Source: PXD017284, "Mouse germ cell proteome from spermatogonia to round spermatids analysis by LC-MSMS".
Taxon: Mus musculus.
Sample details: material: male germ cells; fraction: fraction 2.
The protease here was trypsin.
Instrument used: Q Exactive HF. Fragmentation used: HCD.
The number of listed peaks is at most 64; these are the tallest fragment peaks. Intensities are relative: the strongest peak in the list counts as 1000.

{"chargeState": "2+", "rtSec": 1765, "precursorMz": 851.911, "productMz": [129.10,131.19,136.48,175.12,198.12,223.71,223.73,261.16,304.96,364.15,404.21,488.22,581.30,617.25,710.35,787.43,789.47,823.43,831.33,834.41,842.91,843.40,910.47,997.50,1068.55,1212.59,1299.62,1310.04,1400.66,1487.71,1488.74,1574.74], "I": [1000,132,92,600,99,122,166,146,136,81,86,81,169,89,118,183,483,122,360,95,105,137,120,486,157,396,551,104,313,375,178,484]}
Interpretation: KSSTSGSASSLESGVYR
Probability correct: 99%
Next best: none close
Modified residues: none; Bond coverage: 12 of 16; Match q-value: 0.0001; Taxon: Mus musculus; Observed mass: 1701.807 Da; Residues whose order the peaks leave open: G6-S7, S13-Y16
Ion assignments: 175.12 (y1) | 198.12 (b2-H2O) | 404.21 (b4) | 581.30 (y5) | 710.35 (y6) | 823.43 (y7) | 842.91 (precursor-H2O(2+)) | 843.40 (precursor-NH3(2+)) | 910.47 (y8) | 997.50 (y9) | 1068.55 (y10) | 1212.59 (y12) | 1299.62 (y13) | 1400.66 (y14) | 1487.71 (y15) | 1574.74 (y16)